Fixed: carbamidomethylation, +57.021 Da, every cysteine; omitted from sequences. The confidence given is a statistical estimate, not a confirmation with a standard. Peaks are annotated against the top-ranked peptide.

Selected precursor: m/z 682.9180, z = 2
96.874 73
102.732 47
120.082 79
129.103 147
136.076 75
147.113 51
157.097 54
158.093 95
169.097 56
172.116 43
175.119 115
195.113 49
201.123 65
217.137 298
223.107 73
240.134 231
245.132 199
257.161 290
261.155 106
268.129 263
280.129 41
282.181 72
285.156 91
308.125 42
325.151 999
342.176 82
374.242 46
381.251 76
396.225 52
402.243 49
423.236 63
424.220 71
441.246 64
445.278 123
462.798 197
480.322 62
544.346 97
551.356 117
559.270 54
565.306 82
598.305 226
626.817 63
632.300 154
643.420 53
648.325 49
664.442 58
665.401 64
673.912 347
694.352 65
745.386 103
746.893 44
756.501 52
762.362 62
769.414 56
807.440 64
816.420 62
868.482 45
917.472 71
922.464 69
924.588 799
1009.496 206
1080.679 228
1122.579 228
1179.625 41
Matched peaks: none made
Leading candidate: unknown
Measured neutral mass: 1363.821 Da

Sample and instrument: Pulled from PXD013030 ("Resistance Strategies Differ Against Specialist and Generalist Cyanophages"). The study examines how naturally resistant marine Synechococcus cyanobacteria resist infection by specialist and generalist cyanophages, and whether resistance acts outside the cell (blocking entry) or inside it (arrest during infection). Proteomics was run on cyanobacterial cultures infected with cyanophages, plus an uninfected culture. Digest: trypsin. The mass spectrometer used was Q Exactive, with HCD as the fragmentation method.